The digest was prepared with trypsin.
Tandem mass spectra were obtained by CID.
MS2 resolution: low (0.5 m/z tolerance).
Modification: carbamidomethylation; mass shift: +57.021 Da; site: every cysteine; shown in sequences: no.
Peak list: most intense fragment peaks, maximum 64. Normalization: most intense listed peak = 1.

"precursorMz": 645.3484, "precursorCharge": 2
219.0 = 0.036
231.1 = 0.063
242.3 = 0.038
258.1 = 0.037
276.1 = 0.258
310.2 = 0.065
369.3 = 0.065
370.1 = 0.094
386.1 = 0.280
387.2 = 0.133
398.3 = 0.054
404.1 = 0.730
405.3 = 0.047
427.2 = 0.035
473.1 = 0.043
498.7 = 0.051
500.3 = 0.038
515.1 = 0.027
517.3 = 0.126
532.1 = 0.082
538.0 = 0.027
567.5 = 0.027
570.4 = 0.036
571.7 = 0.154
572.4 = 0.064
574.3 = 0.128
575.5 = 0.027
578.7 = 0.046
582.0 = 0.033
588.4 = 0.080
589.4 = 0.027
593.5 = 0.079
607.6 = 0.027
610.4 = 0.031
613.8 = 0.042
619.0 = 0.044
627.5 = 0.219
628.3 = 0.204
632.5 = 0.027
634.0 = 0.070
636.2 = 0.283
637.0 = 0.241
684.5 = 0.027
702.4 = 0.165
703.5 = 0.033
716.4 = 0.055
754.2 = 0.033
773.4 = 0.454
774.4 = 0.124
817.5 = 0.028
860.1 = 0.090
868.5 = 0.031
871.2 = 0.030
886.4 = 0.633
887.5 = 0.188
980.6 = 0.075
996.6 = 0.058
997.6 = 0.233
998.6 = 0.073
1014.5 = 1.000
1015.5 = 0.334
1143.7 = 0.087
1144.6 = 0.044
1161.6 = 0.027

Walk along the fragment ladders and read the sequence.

Converting the precursor at m/z 645.3484 (2+) to neutral mass gives 1288.682 Da.

Series: y; read from: C-terminus; start: water plus a proton (19.018):
y2 310.2: +291.2 = a gap that could be C(+57.02) + M, or K/Q + Y
y4 574.3: +264.1 = a gap that could be T + Y
y5 702.4: +128.1 = K/Q
y6 773.4: +71.0 = A
y7 886.4: +113.0 = L/I
y8 1014.5: +128.1 = K/Q
Going from the last y ion to the whole peptide (MH+): 275.2 = a gap that could be C(+57.02) + D, or F + K/Q, or K/Q + M(+15.99)

Take a proton (1.007) as the start and read the b series from the N-terminus:
b2 276.1: +275.1 = a gap that could be C(+57.02) + D, or F + K/Q, or K/Q + M(+15.99)
b3 404.1: +128.0 = K/Q
b4 517.3: +113.2 = L/I
b5 588.4: +71.1 = A
b6 716.4: +128.0 = K/Q
b7 817.5: +101.1 = T
b8 980.6: +163.1 = Y
b9 1143.7: +163.1 = Y
End of the b ladder to MH+ - H2O: 128.0 = K/Q

What the steps support is [gap 275.1](K/Q)LA(K/Q)TYY(K/Q); they leave the rest open. I and L are not distinguished.

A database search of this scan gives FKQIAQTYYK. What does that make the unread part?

275.1 = FK (calculated 275.163)
Calculated mass 1288.682 Da; observed 1288.682 Da.

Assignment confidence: confident, 99%
Annotation: [(258.1, "b2-18"), (276.1, "b2"), (310.2, "y2"), (386.1, "b3-18"), (404.1, "b3"), (405.3, "b3+i"), (500.3, "b4-17"), (517.3, "b4"), (570.4, "b5-18"), (571.7, "y9(2+)"), (574.3, "y4"), (575.5, "y4+i"), (588.4, "b5"), (589.4, "b5+i"), (636.2, "parent-18(2+)"), (702.4, "y5"), (703.5, "y5+i"), (716.4, "b6"), (773.4, "y6"), (774.4, "y6+i"), (817.5, "b7"), (868.5, "y7-18"), (886.4, "y7"), (887.5, "y7+i"), (980.6, "b8"), (996.6, "y8-18"), (997.6, "y8-17"), (998.6, "y8-17+i"), (1014.5, "y8"), (1015.5, "y8+i"), (1143.7, "b9"), (1144.6, "b9+i")]